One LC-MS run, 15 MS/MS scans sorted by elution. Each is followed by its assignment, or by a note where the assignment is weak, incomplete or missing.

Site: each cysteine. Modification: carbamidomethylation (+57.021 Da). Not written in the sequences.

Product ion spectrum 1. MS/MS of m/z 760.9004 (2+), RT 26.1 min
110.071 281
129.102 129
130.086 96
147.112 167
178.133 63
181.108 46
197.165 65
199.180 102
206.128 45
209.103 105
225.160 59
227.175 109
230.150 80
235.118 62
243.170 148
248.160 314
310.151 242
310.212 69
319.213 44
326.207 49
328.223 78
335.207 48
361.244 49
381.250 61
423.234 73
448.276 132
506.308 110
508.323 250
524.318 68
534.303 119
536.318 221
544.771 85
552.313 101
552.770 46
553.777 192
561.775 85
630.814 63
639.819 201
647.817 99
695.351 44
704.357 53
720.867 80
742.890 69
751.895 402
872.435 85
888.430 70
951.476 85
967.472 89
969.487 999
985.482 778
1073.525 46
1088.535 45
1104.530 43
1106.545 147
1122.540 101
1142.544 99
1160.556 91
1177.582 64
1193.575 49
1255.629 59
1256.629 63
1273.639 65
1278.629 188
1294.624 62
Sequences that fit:
1. LLTAH[+15.9949]PSSSYSLTK (about even, 55%)
2. LLTAHP[+15.9949]SSSYSLTK (less likely, 15%)
Peak annotations, assuming the first: imm. H at 110.071, y1-H2O at 129.102, y1-NH3 at 130.086, y1 at 147.112, a2 at 199.180, b2 at 227.175, y2-H2O at 230.150, y2 at 248.160, b3-H2O at 310.212, b3 at 328.223, y3 at 361.244, b4-H2O at 381.250, y4 at 448.276, a5 at 524.318, b5-H2O at 534.303, b5 at 552.313, y10-H2O++ at 552.770, y10++ at 561.775, y12++ at 647.817, y13-H2O++ at 695.351, y13++ at 704.357, precursor-H2O++ at 751.895, y8 at 872.435, y9-H2O at 951.476, y9 at 969.487, b10 at 1073.525, y10-H2O at 1104.530, y10 at 1122.540, b11-H2O at 1142.544, b11 at 1160.556, y11 at 1193.575, b12-H2O at 1255.629, b12-H2O iso1 at 1256.629, b12 at 1273.639, y12 at 1294.624

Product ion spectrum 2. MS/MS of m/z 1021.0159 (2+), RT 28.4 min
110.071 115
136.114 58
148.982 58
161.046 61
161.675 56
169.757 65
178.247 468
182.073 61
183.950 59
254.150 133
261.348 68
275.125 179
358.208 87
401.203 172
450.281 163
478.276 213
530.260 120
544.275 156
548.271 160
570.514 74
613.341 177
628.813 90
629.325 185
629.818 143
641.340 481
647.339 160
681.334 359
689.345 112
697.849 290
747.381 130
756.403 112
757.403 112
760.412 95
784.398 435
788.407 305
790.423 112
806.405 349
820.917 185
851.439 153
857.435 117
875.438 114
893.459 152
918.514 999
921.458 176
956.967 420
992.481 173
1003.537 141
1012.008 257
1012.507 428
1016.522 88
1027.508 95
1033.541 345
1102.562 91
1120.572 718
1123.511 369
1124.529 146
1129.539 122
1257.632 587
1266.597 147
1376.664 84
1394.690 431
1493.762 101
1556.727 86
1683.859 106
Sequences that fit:
1. ASLEFVHHSN[+0.9840]GALYRPNK (about even, 45%)
2. ASIEFVHHSN[+0.9840]GALYRPNK (about even, 45%)
Peak annotations, assuming the first: imm. H at 110.071, b3-H2O at 254.150, int. HH at 275.125, y3 at 358.208, b4 at 401.203, b5-H2O at 530.260, b5 at 548.271, y11++ at 629.325, b6 at 647.339, y12++ at 697.849, y13++ at 747.381, a7 at 756.403, b7 at 784.398, y14++ at 820.917, a8 at 893.459, y8 at 918.514, b8 at 921.458, precursor-H2O++ at 1012.008, precursor-NH3++ at 1012.507, y9-NH3 at 1016.522, y9 at 1033.541, y10-H2O at 1102.562, y10 at 1120.572, b10 at 1123.511, y11 at 1257.632, y12 at 1394.690, y13 at 1493.762

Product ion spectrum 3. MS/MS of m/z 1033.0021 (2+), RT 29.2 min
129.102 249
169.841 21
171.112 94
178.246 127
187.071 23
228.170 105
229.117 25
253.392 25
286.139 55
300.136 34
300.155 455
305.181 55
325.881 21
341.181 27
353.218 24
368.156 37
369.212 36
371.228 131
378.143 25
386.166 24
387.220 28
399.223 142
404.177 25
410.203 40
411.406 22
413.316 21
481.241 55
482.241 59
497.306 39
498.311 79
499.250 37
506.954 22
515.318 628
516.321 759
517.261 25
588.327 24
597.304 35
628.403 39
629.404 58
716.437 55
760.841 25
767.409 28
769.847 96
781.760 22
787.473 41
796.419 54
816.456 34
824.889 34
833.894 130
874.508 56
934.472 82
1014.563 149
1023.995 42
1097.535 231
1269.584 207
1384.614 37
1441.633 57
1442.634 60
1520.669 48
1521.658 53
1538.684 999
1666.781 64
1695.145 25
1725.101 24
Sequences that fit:
1. LGEVKPGN[+0.9840]GDYGTSTYHIR (almost certain, 99%)
Chemical formula: C90H137N25O31; Error: -0.8 ppm; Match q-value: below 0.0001
Peak annotations: b2 at 171.112, int. GE at 187.071, int. VK at 228.170, int. EV at 229.117, int. GEV at 286.139, b3 at 300.155, a4 at 371.228, b4 at 399.223, y4 at 588.327, y14-H2O++ at 760.841, y14++ at 769.847, b8 at 796.419, y15-H2O++ at 824.889, y15++ at 833.894, y8 at 934.472, precursor-H2O++ at 1023.995, y9 at 1097.535, y11 at 1269.584, y12 at 1384.614, y13 at 1441.633, y13 iso1 at 1442.634, y14-H2O at 1520.669, y14-NH3 at 1521.658, y14 at 1538.684, y15 at 1666.781

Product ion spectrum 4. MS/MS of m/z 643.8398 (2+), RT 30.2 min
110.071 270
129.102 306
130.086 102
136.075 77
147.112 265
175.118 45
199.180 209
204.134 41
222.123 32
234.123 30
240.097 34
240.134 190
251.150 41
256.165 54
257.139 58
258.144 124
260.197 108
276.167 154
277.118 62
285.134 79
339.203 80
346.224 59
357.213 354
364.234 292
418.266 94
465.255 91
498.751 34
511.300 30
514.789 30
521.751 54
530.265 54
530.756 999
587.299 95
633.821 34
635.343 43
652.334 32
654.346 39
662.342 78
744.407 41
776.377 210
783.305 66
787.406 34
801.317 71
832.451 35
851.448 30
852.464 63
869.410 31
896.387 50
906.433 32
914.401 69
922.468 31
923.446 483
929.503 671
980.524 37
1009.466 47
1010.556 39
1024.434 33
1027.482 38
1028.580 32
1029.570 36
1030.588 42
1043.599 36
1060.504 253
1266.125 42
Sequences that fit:
1. LIHFNEN[+0.9840]GTIK (highly likely, 95%)
Chemical formula: C58H91N15O18; Error: -1.2 ppm; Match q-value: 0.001
Peak annotations: imm. H at 110.071, y1-H2O at 129.102, y1-NH3 at 130.086, y1 at 147.112, a2 at 199.180, int. IH at 251.150, int. HF-CO at 257.139, y5-H2O++ at 258.144, y2 at 260.197, int. HF at 285.134, b3-H2O at 346.224, b3 at 364.234, y4 at 418.266, b4 at 511.300, y9-H2O++ at 521.751, y9++ at 530.756, y10++ at 587.299, y7 at 776.377, b7 at 869.410, y8 at 923.446, b9-H2O at 1009.466, b9 at 1027.482, y9 at 1060.504

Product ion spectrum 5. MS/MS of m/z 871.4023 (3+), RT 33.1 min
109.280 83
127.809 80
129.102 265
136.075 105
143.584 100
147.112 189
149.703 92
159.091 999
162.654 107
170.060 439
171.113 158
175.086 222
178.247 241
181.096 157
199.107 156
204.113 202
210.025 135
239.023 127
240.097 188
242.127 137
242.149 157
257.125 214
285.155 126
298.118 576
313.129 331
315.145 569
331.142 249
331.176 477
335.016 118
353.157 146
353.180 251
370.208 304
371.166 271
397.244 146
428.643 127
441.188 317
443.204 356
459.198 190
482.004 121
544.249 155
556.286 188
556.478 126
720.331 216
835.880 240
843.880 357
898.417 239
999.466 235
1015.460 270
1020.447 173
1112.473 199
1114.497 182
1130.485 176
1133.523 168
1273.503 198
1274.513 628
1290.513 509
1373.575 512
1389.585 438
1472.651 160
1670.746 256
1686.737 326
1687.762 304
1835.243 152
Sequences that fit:
1. WQQIQQN[+0.9840]PTVICDTGHNEAGWK at M+1 (about even, 55%)
2. WQQIQQ[+0.9840]NPTVICDTGHNEAGWK at M+1 (less likely, 20%)
3. WQQIQ[+0.9840]QNPTVICDTGHNEAGWK at M+1 (less likely, 15%)
Organism: Prevotella intermedia
Peak annotations, assuming the first: y1-H2O at 129.102, y1 at 147.112, imm. W at 159.091, b2-NH3 at 298.118, b2 at 315.145, int. QQI at 370.208, b3 at 443.204, b4 at 556.286, y8 at 898.417, y9 at 999.466, y10 at 1114.497, y11 at 1274.513

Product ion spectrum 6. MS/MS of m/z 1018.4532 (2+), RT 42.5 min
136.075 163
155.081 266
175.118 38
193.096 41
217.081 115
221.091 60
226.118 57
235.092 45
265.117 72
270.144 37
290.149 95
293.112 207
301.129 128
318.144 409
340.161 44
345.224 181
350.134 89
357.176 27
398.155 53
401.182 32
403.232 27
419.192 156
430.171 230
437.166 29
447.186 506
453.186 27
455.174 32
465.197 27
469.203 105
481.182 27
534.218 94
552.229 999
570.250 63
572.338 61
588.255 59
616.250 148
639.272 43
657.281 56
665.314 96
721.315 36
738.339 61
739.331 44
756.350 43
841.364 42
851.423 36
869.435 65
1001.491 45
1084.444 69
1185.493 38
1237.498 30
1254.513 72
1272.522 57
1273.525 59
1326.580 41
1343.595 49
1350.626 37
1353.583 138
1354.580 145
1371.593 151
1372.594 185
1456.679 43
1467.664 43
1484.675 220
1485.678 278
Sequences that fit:
1. YHEWPQNETSVIPGYES (almost certain, 99%)
Chemical formula: C92H126N22O31; Error: -2.0 ppm; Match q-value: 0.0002
Peak annotations: imm. Y at 136.075, int. PG at 155.081, int. GY-CO at 193.096, y2-H2O at 217.081, int. GY at 221.091, int. PQ at 226.118, y2 at 235.092, int. YE-CO at 265.117, int. YE at 293.112, b2 at 301.129, int. PGY at 318.144, int. PQN at 340.161, int. GYE at 350.134, y3 at 398.155, b3 at 430.171, y4-H2O at 437.166, int. PGYE at 447.186, int. HEW at 453.186, y4 at 455.174, int. PQNE at 469.203, y5-H2O at 534.218, y5 at 552.229, int. PQNET at 570.250, a4 at 588.255, b4 at 616.250, int. PQNETS at 657.281, y6 at 665.314, b6 at 841.364, b8 at 1084.444, b9 at 1185.493, b10-H2O at 1254.513, b10 at 1272.522, b10 iso1 at 1273.525, a11 at 1343.595, b11-H2O at 1353.583, b11-H2O iso1 at 1354.580, b11 at 1371.593, b11 iso1 at 1372.594, a12 at 1456.679, b12 at 1484.675, b12 iso1 at 1485.678

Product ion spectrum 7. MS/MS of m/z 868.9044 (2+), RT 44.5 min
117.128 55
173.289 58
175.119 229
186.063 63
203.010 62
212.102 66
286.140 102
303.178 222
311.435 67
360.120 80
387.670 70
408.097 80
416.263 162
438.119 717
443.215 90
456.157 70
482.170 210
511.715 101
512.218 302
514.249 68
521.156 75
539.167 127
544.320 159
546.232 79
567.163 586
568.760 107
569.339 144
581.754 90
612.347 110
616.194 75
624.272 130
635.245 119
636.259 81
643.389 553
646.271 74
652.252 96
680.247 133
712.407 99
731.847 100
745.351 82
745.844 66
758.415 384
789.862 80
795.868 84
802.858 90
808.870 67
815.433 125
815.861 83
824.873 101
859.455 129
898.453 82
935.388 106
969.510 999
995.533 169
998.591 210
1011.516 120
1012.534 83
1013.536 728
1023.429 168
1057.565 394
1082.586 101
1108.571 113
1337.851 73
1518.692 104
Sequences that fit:
1. ADVVEIPTTDVQLGAR plus an iron(III) ion in place of three protons (+52.911 Da), site not determined (highly likely, 90%)
Peak annotations: y1 at 175.119, y3 at 303.178, y4 at 416.263, b4 at 438.119, int. PTTDV at 514.249, a5 at 539.167, y5 at 544.320, b5 at 567.163, y6 at 643.389, a6 at 652.252, b6 at 680.247, y7 at 758.415, y15-NH3++ at 824.873, y10 at 1057.565

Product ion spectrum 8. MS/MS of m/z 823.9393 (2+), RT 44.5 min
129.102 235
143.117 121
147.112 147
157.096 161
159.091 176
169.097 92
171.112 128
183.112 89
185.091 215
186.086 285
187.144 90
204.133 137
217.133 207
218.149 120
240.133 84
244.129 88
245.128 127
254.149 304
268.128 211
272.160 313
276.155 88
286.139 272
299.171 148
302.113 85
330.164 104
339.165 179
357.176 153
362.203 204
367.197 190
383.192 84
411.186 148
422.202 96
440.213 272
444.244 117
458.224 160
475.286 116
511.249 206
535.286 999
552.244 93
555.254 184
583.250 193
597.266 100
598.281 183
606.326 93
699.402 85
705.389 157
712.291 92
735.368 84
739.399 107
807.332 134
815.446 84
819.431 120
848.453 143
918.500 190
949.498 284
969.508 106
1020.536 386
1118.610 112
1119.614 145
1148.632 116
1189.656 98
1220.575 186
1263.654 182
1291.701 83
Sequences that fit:
1. [+26.0157]-SATATASIVNGLPAYGK (highly likely, 85%)
Error: -2.1 ppm; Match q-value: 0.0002
Peak annotations: y1-H2O at 129.102, int. GL-CO at 143.117, y1 at 147.112, a2 at 157.096, int. PA at 169.097, int. GL at 171.112, b2 at 185.091, y2 at 204.133, int. ATA at 244.129, int. ASI-H2O at 254.149, b3-H2O at 268.128, int. ASI at 272.160, b3 at 286.139, b4-H2O at 339.165, b4 at 357.176, y3 at 367.197, b5-H2O at 440.213, b5 at 458.224, b6-H2O at 511.249, y5 at 535.286, b7-H2O at 598.281, y7 at 705.389, y8 at 819.431, y9 at 918.500, y11 at 1118.610, y11 iso1 at 1119.614, y12 at 1189.656, b14-NH3 at 1263.654

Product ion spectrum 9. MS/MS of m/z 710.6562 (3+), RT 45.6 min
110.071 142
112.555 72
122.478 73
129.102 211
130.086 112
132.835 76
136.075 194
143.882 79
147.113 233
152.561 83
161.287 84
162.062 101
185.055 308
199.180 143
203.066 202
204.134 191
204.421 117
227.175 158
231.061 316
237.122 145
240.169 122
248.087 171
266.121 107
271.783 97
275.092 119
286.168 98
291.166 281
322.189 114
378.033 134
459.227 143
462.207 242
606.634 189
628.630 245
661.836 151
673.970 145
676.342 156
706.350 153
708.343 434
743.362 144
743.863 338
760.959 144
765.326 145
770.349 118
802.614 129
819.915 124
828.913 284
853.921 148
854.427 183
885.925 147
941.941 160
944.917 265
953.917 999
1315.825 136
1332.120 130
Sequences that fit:
1. DDQDGLAHLLEH[+15.9949]M[+15.9949]AFNGSK (less likely, 35%)
Peak annotations: imm. H at 110.071, y1-H2O at 129.102, y1-NH3 at 130.086, y1 at 147.113, a2 at 203.066, b2 at 231.061, y3 at 291.166, int. LAH at 322.189, y8++ at 462.207, y12-CH4SO++ at 676.342, y7-CH4SO at 706.350, y12++ at 708.343, y13++ at 743.863, y7 at 770.349, y15-H2O++ at 819.915, y15++ at 828.913, y17-NH3++ at 941.941

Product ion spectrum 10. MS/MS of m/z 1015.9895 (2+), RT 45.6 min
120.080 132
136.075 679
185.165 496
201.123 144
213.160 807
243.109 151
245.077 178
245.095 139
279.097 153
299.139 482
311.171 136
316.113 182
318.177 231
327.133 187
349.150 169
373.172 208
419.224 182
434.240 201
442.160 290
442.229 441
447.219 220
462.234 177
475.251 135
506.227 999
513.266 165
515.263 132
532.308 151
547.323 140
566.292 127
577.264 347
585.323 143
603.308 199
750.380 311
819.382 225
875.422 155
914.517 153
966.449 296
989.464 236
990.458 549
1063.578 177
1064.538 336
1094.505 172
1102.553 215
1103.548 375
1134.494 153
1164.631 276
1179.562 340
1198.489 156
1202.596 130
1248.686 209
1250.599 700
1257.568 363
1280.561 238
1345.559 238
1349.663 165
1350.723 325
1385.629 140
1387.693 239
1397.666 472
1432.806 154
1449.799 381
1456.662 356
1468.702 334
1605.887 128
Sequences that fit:
1. LSGFGIAQYQFTDQE[+14.0157]NAK (highly likely, 85%)
Chemical formula: C91H135N23O30; Error: -5.0 ppm; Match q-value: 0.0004
Peak annotations: imm. F at 120.080, imm. Y at 136.075, b2 at 201.123, a5 at 434.240, b5 at 462.234, y4 at 475.251, y5 at 603.308, y7 at 819.382, y8 at 966.449, y9 at 1094.505, y10 at 1257.568, y11 at 1385.629, y12 at 1456.662

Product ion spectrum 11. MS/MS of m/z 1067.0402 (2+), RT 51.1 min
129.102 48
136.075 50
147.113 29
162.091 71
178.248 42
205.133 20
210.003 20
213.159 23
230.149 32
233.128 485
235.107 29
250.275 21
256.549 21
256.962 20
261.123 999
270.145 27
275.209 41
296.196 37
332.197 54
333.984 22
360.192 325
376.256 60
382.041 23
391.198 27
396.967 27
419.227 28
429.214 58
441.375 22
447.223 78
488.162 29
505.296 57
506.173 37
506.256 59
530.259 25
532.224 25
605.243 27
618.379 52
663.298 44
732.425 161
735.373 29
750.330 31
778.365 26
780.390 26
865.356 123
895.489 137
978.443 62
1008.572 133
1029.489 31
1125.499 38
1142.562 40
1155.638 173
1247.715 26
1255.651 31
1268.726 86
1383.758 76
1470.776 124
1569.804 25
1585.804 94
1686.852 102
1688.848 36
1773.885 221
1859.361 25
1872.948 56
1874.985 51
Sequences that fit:
1. [+26.0157]-YAVSTDSDIFLYNLETKK (highly likely, 85%)
Error: -0.9 ppm; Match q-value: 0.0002
Peak annotations: y1-H2O at 129.102, imm. Y at 136.075, y1 at 147.113, a1 at 162.091, int. TK at 230.149, a2 at 233.128, b2 at 261.123, y2 at 275.209, a3 at 332.197, b3 at 360.192, y3 at 376.256, int. LYN at 391.198, a4 at 419.227, b4-H2O at 429.214, b4 at 447.223, y4 at 505.296, b5-H2O at 530.259, y5 at 618.379, b6 at 663.298, y6 at 732.425, b7 at 750.330, b8 at 865.356, y7 at 895.489, b9 at 978.443, y8 at 1008.572, b10 at 1125.499, y9 at 1155.638, y10 at 1268.726, y11 at 1383.758, y12 at 1470.776, y13 at 1585.804, y14 at 1686.852, y15 at 1773.885, y16 at 1872.948

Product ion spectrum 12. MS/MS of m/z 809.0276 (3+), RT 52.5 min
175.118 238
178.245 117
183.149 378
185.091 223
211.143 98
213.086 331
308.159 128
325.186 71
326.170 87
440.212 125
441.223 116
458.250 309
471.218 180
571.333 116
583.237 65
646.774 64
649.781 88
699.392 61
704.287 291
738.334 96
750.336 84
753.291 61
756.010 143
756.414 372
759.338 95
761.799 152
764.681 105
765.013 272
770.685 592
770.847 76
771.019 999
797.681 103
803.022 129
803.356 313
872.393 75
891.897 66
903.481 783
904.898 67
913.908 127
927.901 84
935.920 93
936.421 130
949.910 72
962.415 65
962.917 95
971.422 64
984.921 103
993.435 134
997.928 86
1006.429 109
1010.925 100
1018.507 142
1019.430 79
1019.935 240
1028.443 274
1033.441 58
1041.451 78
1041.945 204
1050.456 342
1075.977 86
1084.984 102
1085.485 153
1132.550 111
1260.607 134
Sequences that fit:
1. DPINDQTTLEGANDFGQLPWR, carrying a calcium ion in place of two protons (+37.947 Da) at an undetermined site (highly likely, 90%)
Peak annotations: y1 at 175.118, int. PI-CO at 183.149, a2 at 185.091, int. PI at 211.143, b2 at 213.086, b3-H2O at 308.159, int. PIN at 325.186, b3 at 326.170, b4 at 440.212, y3-NH3 at 441.223, y3 at 458.250, int. INDQ at 471.218, y4 at 571.333, y5 at 699.392, y19+++ at 738.334, y6 at 756.414, y20+++ at 770.685, y13++ at 770.847, y20+++ iso1 at 771.019, precursor-H2O+++ at 803.022, precursor-NH3+++ at 803.356, y7 at 903.481, y16++ at 935.920, y16++ iso1 at 936.421, y17-NH3++ at 984.921, y17++ at 993.435, y8 at 1018.507, y18-H2O++ at 1041.451, y18-NH3++ at 1041.945, y18++ at 1050.456, y9 at 1132.550, y11 at 1260.607

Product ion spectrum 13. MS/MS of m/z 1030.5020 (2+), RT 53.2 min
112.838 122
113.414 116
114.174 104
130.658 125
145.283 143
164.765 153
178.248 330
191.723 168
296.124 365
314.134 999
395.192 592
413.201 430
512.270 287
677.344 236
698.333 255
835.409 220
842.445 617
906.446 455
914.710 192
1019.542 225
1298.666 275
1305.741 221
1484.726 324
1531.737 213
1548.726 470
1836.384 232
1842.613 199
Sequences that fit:
1. [+26.0157]-EGTVVDADDLIASM[+15.9949]IQNAR (about even, 40%)
Peak annotations: b3-H2O at 296.124, b3 at 314.134, b4-H2O at 395.192, b4 at 413.201, b5 at 512.270, b7 at 698.333, y7 at 835.409, y8-CH4SO at 842.445, y8 at 906.446, y9 at 1019.542, y12-CH4SO at 1298.666, y14-CH4SO at 1484.726, y14 at 1548.726

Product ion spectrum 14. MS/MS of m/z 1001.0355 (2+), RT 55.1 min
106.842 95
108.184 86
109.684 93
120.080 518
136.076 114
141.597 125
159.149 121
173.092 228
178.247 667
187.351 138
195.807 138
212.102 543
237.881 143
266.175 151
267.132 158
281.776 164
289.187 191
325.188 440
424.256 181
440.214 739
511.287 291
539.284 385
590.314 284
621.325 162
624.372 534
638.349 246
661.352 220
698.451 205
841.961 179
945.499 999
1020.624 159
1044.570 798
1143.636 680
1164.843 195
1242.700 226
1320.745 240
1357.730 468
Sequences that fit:
1. TAFPNLDVVVGNIATGE[+14.0157]AAK (about even, 40%)
Peak annotations: imm. F at 120.080, b2 at 173.092, int. PN at 212.102, y3 at 289.187, int. PNL at 325.188, int. PNLD at 440.214, int. PNLDV at 539.284, y6 at 590.314, int. PNLDVV at 638.349, y7 at 661.352, y10 at 945.499, y11 at 1044.570, y12 at 1143.636, y13 at 1242.700, y14 at 1357.730

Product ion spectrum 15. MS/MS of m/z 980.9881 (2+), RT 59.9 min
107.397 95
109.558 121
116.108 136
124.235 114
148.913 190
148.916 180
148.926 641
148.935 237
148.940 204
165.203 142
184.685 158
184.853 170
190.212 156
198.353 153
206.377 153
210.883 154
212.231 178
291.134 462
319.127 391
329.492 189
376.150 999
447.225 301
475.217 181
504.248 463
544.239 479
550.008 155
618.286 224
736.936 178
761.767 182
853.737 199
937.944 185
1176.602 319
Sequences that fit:
1. [+26.0157]-EYGVSIQELINANPEMK (about even, 40%)
Peak annotations: a2 at 291.134, b2 at 319.127, b3 at 376.150, a4 at 447.225, b4 at 475.217, y4 at 504.248, b5-H2O at 544.239, y5 at 618.286

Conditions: Species sampled: Prevotella intermedia ATCC 25611 = DSM 20706. Sample details: strain: ATCC 25611. The protease here was trypsin. Data acquired on Orbitrap Fusion Lumos.